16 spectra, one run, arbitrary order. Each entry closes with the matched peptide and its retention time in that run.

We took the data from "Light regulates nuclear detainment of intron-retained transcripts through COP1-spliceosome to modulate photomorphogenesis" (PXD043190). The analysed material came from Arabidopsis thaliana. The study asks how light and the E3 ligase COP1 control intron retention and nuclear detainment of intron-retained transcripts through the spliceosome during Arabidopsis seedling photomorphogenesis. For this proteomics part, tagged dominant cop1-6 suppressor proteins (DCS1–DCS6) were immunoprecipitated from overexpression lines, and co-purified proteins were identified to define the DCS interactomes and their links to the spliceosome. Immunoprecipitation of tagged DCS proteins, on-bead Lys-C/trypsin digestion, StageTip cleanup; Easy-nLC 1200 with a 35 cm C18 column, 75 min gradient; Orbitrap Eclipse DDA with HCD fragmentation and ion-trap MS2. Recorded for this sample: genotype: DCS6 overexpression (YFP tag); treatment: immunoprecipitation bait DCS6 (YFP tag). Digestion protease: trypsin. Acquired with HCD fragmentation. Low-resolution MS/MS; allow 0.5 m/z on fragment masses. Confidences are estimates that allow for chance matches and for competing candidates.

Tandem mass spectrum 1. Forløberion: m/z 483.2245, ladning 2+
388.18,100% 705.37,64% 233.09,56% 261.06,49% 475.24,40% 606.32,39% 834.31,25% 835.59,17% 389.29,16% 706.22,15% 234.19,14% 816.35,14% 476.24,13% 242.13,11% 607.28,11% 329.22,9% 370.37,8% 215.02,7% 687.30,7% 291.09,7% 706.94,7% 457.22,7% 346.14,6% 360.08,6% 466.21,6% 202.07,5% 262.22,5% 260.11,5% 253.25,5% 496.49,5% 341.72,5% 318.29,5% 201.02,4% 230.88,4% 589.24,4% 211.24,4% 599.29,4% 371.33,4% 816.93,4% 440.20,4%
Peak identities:
mz,ion
233.09,a2
261.06,b2
291.09,y3
360.08,b3
388.18,y4
389.29,y4 M+1
457.22,y5-H2O
475.24,y5
476.24,y5 M+1
589.24,y6-NH3
606.32,y6
607.28,y6 M+1
687.30,y7-H2O
705.37,y7
706.22,y7 M+1
816.35,y8-H2O
834.31,y8
Interpretation: MEVMSPGSK, 99%
RT: 30.9 min

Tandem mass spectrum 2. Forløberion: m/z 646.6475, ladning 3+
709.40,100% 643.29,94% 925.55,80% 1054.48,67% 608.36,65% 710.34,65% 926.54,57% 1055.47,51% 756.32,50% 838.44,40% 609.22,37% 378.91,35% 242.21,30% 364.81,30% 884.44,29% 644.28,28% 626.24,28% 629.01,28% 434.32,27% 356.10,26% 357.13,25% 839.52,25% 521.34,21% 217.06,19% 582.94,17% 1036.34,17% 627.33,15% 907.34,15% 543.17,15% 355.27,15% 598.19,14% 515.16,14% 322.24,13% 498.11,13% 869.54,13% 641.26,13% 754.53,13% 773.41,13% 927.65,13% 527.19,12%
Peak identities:
mz,ion
242.21,b2
322.24,b6++
355.27,y7++
378.91,b7++
434.32,y4
521.34,y5
582.94,y11-H2O++
608.36,y6
626.24,b6-NH3
627.33,b6-NH3 M+1
643.29,b6
644.28,b6 M+1
709.40,y7
756.32,b7
838.44,y8
839.52,y8 M+1
884.44,b8
925.55,y9
926.54,y9 M+1
1054.48,y10
1055.47,y10 M+1
Interpretation: LKDDGNLQESETSSSSIK, 99%
RT: 30.2 min

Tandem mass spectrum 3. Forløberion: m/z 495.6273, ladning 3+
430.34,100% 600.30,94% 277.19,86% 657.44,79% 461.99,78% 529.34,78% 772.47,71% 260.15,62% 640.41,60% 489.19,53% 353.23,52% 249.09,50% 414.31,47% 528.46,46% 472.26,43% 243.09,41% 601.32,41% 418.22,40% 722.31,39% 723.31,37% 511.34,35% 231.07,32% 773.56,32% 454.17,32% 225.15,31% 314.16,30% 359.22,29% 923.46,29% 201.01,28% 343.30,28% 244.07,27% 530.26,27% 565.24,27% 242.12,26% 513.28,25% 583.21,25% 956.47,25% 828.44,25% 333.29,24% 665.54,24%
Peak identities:
mz,ion
225.15,b2-NH3
242.12,b2
260.15,y2
343.30,a3
353.23,b3-H2O
359.22,y3
430.34,y4
472.26,b4
511.34,y5-H2O
528.46,b9++
529.34,y5
530.26,y5 M+1
583.21,b5-NH3
600.30,b5
601.32,b5 M+1
657.44,y6
772.47,y7
773.56,y7 M+1
828.44,b7
956.47,b8
Interpretation: KLETQIDQVAVLK, 99%
RT: 48.7 min

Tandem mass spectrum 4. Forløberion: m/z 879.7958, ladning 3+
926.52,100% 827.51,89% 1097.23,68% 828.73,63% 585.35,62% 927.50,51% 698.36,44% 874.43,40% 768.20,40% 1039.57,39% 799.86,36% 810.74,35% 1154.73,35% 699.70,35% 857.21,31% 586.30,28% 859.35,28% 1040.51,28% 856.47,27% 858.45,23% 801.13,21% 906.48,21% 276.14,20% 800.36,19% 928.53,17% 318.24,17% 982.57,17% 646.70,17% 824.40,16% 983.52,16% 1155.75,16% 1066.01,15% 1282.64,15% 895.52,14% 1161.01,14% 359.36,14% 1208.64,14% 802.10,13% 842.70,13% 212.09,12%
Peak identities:
mz,ion
318.24,b3
359.36,y3
585.35,y5
586.30,y5 M+1
698.36,y6
799.86,b14++
827.51,y7
856.47,b15++
895.52,b8
926.52,y8
927.50,y8 M+1
982.57,b9
1039.57,y9
1040.51,y9 M+1
1154.73,y10
1155.75,y10 M+1
1161.01,y20++
1208.64,b11
1282.64,y11
Interpretation: GIM(ox)KPRPVSPEM(ox)QDIVELPEIAR, 99%
RT: 55.6 min

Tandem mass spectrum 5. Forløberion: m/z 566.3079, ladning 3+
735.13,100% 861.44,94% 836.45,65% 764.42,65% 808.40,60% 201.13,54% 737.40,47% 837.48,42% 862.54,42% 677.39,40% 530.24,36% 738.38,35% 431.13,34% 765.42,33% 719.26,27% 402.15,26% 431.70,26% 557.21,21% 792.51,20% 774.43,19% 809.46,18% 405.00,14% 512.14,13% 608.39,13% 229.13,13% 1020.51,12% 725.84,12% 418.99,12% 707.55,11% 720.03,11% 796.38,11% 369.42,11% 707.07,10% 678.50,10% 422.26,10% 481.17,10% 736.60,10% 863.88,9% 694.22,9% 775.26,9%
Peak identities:
mz,ion
201.13,a2
229.13,b2
369.42,b7++
402.15,y3
418.99,b8++
422.26,y7-H2O++
431.13,y7++
481.17,y8++
530.24,y4
608.39,a6
677.39,y5
678.50,y5 M+1
735.13,y13++
737.40,b7
764.42,y6
765.42,y6 M+1
836.45,b8
837.48,b8 M+1
861.44,y7
862.54,y7 M+1
1020.51,b10
Interpretation: DLGPRPTVPSFQVQR, 99%
RT: 52.5 min

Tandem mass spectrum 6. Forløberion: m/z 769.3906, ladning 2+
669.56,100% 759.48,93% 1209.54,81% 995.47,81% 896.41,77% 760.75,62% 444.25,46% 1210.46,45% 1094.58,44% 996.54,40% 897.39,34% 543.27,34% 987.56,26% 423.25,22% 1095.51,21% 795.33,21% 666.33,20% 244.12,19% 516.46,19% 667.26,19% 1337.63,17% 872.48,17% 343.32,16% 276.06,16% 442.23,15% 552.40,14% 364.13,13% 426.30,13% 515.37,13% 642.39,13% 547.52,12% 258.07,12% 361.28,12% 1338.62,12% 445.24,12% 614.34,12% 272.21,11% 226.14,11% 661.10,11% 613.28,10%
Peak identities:
mz,ion
258.07,y2-H2O
276.06,y2
423.25,y3
426.30,b4-H2O
444.25,b4
445.24,b4 M+1
515.37,a5
543.27,b5
552.40,y4
642.39,b6
666.33,y5
669.56,y11++
760.75,prec-H2O++
795.33,y6
872.48,b8
896.41,y7
897.39,y7 M+1
995.47,y8
996.54,y8 M+1
1094.58,y9
1095.51,y9 M+1
1209.54,y10
1210.46,y10 M+1
1337.63,y11
1338.62,y11 M+1
Interpretation: SLKDVVTENEFEK, 99%
RT: 46.1 min

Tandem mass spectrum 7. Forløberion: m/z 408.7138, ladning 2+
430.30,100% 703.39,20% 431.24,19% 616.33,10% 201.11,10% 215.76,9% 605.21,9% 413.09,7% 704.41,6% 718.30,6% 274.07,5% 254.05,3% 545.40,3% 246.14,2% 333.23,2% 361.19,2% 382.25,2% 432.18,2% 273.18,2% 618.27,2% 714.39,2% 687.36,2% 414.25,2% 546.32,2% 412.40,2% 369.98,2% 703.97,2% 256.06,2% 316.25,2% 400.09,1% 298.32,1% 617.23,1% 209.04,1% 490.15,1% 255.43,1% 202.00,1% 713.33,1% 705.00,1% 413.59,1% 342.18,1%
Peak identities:
mz,ion
201.11,b2
215.76,y4++
246.14,y2
254.05,b3-H2O
333.23,y3
430.30,y4
431.24,y4 M+1
545.40,y5
616.33,y6
617.23,y6 M+1
703.39,y7
Interpretation: LSADPSAR, 99%
RT: 22.9 min

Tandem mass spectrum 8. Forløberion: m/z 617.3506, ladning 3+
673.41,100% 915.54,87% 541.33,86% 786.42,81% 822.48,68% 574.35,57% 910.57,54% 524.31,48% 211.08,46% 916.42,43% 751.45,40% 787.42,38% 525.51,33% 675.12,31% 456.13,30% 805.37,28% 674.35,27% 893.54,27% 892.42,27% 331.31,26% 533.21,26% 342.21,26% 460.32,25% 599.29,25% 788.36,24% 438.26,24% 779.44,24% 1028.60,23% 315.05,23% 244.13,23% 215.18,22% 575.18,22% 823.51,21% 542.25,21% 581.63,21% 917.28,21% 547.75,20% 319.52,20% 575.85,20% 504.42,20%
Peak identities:
mz,ion
331.31,y3
460.32,y4
533.21,b10++
541.33,b5
542.25,b5 M+1
574.35,y5
575.18,y5 M+1
673.41,y6
674.35,y6 M+1
751.45,b7
786.42,y7
787.42,y7 M+1
822.48,b8
823.51,b8 M+1
915.54,y8
916.42,y8 M+1
1028.60,y9
Interpretation: AQNNLPLAIELVNEALK, 99%
RT: 86.9 min

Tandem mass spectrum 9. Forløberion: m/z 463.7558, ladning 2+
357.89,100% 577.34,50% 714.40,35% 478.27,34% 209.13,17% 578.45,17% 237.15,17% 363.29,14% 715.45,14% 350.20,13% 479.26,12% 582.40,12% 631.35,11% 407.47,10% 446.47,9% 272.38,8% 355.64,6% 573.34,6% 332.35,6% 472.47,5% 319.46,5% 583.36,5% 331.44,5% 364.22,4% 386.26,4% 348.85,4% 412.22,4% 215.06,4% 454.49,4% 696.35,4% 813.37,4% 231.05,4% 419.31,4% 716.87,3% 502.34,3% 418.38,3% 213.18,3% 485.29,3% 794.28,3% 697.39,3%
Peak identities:
mz,ion
213.18,b2
332.35,b3-H2O
350.20,b3
357.89,y6++
363.29,y3
364.22,y3 M+1
407.47,y7++
478.27,y4
479.26,y4 M+1
577.34,y5
578.45,y5 M+1
696.35,y6-H2O
714.40,y6
715.45,y6 M+1
813.37,y7
Interpretation: LVHVDTSR, 99%
RT: 23.7 min

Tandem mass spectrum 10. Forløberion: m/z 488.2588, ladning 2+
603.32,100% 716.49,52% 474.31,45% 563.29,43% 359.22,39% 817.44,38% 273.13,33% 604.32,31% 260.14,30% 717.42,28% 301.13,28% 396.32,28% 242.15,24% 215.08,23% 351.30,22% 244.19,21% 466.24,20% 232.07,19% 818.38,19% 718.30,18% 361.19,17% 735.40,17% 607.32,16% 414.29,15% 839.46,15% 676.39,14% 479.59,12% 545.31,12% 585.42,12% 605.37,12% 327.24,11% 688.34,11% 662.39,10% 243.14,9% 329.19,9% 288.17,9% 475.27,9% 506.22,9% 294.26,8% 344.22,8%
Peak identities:
mz,ion
215.08,y2-NH3
232.07,y2 or a3
242.15,b3-H2O
260.14,b3
344.22,y3-NH3
361.19,y3
474.31,y4
475.27,y4 M+1
603.32,y5
604.32,y5 M+1
716.49,y6
717.42,y6 M+1
817.44,y7
818.38,y7 M+1
Interpretation: SATLEIEGR, 99%
RT: 35.5 min

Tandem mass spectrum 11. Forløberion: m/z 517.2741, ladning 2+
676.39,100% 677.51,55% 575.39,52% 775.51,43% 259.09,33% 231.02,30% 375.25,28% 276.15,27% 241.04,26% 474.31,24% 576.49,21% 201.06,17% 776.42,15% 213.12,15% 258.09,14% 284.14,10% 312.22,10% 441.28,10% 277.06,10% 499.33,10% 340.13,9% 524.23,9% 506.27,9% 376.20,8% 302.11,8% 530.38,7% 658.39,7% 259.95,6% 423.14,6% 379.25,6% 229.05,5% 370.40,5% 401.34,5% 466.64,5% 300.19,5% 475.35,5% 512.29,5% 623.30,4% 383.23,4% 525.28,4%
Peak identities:
mz,ion
231.02,a2
241.04,b2-H2O
258.09,y2-H2O
259.09,b2
276.15,y2
340.13,b3-H2O
375.25,y3
376.20,y3 M+1
379.25,y7-H2O++
441.28,b4-H2O
474.31,y4
475.35,y4 M+1
575.39,y5
576.49,y5 M+1
658.39,y6-H2O
676.39,y6
677.51,y6 M+1
775.51,y7
776.42,y7 M+1
Interpretation: EEVTTVVEK, 99%
RT: 30.9 min

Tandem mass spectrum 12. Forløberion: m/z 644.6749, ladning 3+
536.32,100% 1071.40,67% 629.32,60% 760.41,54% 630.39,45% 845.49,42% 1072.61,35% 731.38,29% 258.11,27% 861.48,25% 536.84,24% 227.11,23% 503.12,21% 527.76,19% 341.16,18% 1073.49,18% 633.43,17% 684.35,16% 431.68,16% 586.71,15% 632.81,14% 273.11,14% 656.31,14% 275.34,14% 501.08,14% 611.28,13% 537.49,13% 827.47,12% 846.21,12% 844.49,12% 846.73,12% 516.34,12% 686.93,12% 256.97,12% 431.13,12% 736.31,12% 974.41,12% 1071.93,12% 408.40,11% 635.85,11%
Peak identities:
mz,ion
258.11,y2-NH3
275.34,y2
431.68,b8++
516.34,b5
536.32,y9++
586.71,y10++
611.28,b6-H2O
629.32,b6
731.38,y6
760.41,b7
827.47,y7-H2O
845.49,y7
861.48,b8
974.41,y8
1071.40,y9
Interpretation: KVNSSIMTPENTELIQK, 99%
RT: 45.1 min

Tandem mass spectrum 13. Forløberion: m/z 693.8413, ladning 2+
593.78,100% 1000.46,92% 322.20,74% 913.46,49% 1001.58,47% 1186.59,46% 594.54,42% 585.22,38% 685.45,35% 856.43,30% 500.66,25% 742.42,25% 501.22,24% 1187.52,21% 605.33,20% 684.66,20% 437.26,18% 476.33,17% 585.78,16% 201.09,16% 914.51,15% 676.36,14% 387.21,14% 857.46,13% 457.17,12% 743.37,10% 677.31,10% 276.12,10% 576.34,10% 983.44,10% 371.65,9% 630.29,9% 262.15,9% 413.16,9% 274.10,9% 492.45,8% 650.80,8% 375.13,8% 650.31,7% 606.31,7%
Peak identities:
mz,ion
201.09,b2
276.12,y2
371.65,y6++
375.13,y3
387.21,b3
457.17,y8++ or b4-NH3
476.33,y4
500.66,y9++
593.78,y10++
605.33,y5
606.31,y5 M+1
650.80,y11++
684.66,prec-H2O++
742.42,y6
743.37,y6 M+1
856.43,y7
857.46,y7 M+1
913.46,y8
914.51,y8 M+1
983.44,y9-NH3
1000.46,y9
1001.58,y9 M+1
1186.59,y10
1187.52,y10 M+1
Interpretation: SLWSGNHETVTR, 99%
RT: 34.8 min

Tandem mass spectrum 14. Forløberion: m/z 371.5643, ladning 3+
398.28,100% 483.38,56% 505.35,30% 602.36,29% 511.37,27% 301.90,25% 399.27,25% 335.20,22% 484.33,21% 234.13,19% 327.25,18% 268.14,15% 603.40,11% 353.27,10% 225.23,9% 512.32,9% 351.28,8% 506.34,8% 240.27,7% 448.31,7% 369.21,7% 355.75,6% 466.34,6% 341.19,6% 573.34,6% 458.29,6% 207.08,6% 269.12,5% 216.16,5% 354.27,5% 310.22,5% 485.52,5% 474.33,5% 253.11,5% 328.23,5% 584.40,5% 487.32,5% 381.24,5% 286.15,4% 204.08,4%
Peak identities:
mz,ion
216.16,y2-H2O
234.13,y2
301.90,y6++
310.22,b3-NH3
327.25,b3
335.20,y3
398.28,b4
399.27,b4 M+1
448.31,y4
487.32,y5-H2O
505.35,y5
506.34,y5 M+1
511.37,b5
512.32,b5 M+1
584.40,y6-H2O
602.36,y6
603.40,y6 M+1
Interpretation: RLGALPGLTSK, 99%
RT: 41.7 min

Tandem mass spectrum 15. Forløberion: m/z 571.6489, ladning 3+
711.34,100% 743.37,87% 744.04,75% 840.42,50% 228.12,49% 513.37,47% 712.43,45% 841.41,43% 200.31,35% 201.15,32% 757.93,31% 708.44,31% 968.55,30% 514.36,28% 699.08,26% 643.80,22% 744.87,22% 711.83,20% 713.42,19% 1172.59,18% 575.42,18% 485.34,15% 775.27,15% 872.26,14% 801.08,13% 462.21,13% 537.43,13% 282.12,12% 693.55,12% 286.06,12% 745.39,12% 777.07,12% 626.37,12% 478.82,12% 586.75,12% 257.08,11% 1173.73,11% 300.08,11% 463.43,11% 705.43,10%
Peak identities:
mz,ion
228.12,b2
257.08,y4++
282.12,b3-NH3
286.06,y2-NH3
513.37,y4
586.75,y10++
643.80,y11++
699.08,y12-H2O++
711.34,y6
743.37,y13++
745.39,b7
840.42,y7
968.55,y8
1172.59,y10
1173.73,y10 M+1
Interpretation: NLAELGFKEPTPIQR, 99%
RT: 54.0 min

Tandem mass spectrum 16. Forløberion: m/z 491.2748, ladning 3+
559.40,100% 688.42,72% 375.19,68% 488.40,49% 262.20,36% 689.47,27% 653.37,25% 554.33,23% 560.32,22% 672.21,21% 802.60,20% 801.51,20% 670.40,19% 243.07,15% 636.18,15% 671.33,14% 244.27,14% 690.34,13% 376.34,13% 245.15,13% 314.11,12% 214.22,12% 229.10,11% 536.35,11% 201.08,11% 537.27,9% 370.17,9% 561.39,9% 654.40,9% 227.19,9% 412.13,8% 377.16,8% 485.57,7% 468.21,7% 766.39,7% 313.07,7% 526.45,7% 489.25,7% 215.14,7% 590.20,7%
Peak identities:
mz,ion
214.22,a2
262.20,y2
370.17,b3
375.19,y3
376.34,y3 M+1
468.21,b4-NH3
488.40,y4
489.25,y4 M+1
554.33,b5-H2O
559.40,y5
560.32,y5 M+1
653.37,b6-H2O
654.40,b6-H2O M+1
670.40,y6-H2O
688.42,y6
689.47,y6 M+1
766.39,b7-H2O
801.51,y7
Interpretation: QIQDSVLEAILSR, 99%
RT: 76.0 min